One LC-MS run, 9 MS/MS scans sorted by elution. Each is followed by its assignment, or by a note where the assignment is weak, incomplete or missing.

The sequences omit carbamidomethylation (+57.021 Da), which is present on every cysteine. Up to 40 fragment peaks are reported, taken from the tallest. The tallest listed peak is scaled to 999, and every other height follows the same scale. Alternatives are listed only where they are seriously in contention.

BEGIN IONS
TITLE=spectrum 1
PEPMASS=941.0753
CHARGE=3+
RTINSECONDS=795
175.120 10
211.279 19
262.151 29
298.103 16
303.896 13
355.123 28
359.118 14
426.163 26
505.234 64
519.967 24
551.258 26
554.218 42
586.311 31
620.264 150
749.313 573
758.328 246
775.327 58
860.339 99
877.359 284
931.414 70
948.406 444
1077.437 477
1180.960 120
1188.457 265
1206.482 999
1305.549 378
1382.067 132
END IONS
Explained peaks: 1206.482 y10, 749.313 y6, 1077.437 y9, 948.406 y8, 1305.549 y11, 877.359 y7, 1188.457 y10-18, 758.328 b8, 620.264 y5, 860.339 y7-17, 505.234 y4, 554.218 b6-18, 262.151 y2, 355.123 b4-18, 426.163 b5-18, 298.103 b3-18, 359.118 int(EDN), 175.120 y1
Peptide: EGEGAQVSKAEEDNAVEEAQEDNESR with an M+1 precursor (very likely, 85%); something unlisted (long shot, 15%)

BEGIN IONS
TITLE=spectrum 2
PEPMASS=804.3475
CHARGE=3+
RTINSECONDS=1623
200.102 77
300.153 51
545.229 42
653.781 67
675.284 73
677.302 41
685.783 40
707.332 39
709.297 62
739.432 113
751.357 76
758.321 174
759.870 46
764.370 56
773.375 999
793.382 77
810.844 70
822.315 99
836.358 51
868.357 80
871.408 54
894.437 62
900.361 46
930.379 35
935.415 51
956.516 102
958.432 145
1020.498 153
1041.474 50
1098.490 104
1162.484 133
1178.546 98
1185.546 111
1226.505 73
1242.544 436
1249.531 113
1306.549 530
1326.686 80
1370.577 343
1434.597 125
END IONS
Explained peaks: 1306.549 y12-64, 1370.577 y12, 1249.531 y11-64, 1185.546 b11, 822.315 y6, 200.102 b2, 1226.505 y10, 653.781 y12-64(2+), 935.415 y7, 900.361 y15(2+), 685.783 y12(2+)
Peptide: AQADLIDWQGSGM(ox)SIMEM(diox)SHR (long shot, 25%); AQADLIDWQGSGM(ox)SIM(diox)EMSHR (long shot, 10%); something unlisted (likely, 65%)
The site of the modification is ambiguous.

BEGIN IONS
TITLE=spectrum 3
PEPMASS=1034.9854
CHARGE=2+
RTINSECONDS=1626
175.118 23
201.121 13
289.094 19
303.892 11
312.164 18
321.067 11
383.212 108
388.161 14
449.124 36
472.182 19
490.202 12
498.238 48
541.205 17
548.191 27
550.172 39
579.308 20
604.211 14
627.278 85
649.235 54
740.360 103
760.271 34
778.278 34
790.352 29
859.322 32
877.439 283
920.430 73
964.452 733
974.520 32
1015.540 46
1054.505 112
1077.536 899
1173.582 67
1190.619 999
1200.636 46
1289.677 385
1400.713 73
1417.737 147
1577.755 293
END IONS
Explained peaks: 1190.619 y10, 1077.536 y9, 964.452 y8, 1289.677 y11, 1577.755 y13, 1417.737 y12, 383.212 y3, 740.360 y6, 627.278 y5, 1400.713 y12-17, 1173.582 y10-17, 498.238 y4, 550.172 int(TCCQ), 449.124 int(CCQ), 760.271 b6-18, 778.278 b6, 859.322 b7-18, 548.191 int(CCQV), 175.118 y1, 472.182 b4-18, 289.094 int(CQ), 388.161 int(CQV), 201.121 a2, 490.202 b4, 321.067 int(CC)
Peptide: EVTCCQVIISHIEDAHR with an M+2 precursor (near certain, 99%)

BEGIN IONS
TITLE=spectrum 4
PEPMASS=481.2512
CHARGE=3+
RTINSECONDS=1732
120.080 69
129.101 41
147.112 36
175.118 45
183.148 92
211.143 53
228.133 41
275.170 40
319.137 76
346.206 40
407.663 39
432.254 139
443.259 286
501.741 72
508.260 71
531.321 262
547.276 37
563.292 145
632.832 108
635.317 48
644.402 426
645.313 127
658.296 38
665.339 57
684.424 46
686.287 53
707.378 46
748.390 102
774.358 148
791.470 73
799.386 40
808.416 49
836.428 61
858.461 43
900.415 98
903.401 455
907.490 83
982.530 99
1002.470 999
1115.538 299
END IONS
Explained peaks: 1002.470 y7, 903.401 y6, 1115.538 y8, 774.358 y5, 645.313 y4, 501.741 y7(2+), 508.260 y3, 120.080 imm. F, 175.118 y1, 228.133 b2
Peptide: VQPIVEEHFWR with an M+2 precursor (near certain, 99%)

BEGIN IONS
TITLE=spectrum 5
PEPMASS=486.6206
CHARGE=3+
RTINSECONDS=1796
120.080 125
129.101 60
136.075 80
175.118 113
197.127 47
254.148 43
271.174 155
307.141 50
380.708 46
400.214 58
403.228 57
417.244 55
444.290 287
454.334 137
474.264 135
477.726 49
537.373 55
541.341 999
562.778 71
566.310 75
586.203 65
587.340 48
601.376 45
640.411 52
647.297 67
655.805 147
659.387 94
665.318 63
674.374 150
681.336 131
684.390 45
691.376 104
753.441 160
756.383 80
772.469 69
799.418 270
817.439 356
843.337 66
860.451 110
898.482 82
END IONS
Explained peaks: 541.341 y5, 817.439 b7, 444.290 y4, 753.441 b7-64, 271.174 y5(2+), 454.334 b4, 175.118 y1, 537.373 b5-64, 640.411 y6, 197.127 int(VP), 601.376 b5, 254.148 int(VPG)
Peptide: KLVLM(ox)TDVPGVLR with an M+1 precursor (near certain, 99%)

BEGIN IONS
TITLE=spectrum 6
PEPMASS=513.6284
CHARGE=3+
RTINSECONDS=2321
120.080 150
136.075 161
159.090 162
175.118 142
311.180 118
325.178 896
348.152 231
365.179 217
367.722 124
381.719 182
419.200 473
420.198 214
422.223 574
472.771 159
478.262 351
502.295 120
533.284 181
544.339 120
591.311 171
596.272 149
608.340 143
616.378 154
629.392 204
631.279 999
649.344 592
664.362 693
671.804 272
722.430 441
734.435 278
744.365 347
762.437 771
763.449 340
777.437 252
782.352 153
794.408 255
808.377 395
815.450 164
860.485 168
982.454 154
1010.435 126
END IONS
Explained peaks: 325.178 b5(2+), 762.437 b6, 664.362 y5, 649.344 b5, 422.223 b3, 478.262 y3, 734.435 a6, 348.152 y2-17, 365.179 y2, 381.719 b6(2+), 159.090 imm. W, 472.771 b8-18(2+)
Peptide: RQHLNLLSVIW(diox)K (very likely, 85%); something unlisted (long shot, 15%)

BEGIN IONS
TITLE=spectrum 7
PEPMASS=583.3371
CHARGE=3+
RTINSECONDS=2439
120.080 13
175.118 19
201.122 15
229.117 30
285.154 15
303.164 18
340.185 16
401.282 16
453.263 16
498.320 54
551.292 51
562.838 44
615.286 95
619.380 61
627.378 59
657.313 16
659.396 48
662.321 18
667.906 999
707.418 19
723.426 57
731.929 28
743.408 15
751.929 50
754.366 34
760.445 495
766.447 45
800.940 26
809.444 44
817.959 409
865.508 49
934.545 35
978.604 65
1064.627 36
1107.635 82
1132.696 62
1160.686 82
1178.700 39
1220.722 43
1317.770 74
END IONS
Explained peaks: 667.906 y11(2+), 760.445 y13(2+), 817.959 y14(2+), 1107.635 y9-17, 1317.770 y11-17, 978.604 y8-17, 619.380 y10(2+), 627.378 y5, 723.426 y12-17(2+), 498.320 y8(2+), 751.929 y13-17(2+), 659.396 y11-17(2+), 766.447 y6-17, 809.444 y14-17(2+), 562.838 y9(2+), 1220.722 y10-17, 229.117 b2, 731.929 y12(2+), 175.118 y1, 401.282 y3, 340.185 int(PLE), 201.122 a2
Peptide: LN(deam)GQPLELVRPELLR (near certain, 99%)

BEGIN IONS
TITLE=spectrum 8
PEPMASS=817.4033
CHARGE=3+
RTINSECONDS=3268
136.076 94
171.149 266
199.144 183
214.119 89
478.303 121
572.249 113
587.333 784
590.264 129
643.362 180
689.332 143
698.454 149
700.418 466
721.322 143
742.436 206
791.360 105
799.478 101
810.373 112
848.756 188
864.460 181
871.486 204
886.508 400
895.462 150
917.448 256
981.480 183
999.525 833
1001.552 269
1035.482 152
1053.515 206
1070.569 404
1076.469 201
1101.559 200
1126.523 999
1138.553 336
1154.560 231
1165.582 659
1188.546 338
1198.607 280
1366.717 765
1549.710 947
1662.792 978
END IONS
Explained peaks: 587.333 y5, 700.418 y6, 799.478 y7, 136.076 imm. Y, 214.119 b2
Peptide: VNLIGEHIDYMDYSVLPMAIR with an M+1 precursor (likely, 65%); VN(deam)LIGEHIDYMDYSVLPMAIR (long shot, 25%)
A deamidated peptide is hard to tell from a heavier isotope of the unmodified one.

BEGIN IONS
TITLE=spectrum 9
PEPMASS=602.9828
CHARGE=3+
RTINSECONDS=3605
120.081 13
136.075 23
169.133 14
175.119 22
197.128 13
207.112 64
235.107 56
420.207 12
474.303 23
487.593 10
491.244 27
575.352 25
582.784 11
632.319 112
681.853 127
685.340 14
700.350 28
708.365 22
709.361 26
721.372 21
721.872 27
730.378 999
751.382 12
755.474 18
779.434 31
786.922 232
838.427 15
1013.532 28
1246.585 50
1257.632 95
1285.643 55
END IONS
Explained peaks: 730.378 y13(2+), 786.922 y14(2+), 681.853 y12(2+), 632.319 y11(2+), 207.112 a2, 235.107 b2, 779.434 y7, 1013.532 y9, 721.872 y13-17(2+), 575.352 y5, 136.075 imm. Y, 474.303 y4, 175.119 y1, 721.372 y13-18(2+), 169.133 int(PV-28), 197.128 int(PV), 120.081 imm. F, 582.784 y10(2+)
Peptide: AYLPVVESFGFTSVLR with a sodium ion in place of a proton (+21.982 Da); the site is not settled (very likely, 90%)

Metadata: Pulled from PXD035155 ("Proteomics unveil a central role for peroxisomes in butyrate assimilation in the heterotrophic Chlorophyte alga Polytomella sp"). Biological source: Polytomella sp. SAG 198.80. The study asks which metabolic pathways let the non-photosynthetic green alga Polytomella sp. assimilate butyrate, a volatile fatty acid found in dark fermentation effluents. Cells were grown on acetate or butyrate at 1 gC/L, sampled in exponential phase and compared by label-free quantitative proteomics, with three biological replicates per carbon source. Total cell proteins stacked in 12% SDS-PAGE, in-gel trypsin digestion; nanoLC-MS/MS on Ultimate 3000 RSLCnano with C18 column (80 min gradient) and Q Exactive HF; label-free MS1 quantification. The sample: strain: SAG 198.80; material: cells; medium: HAP medium with acetate (1 gC/L); time: exponential growth phase. The digestion used trypsin. Mass spectrometer used: Q Exactive HF.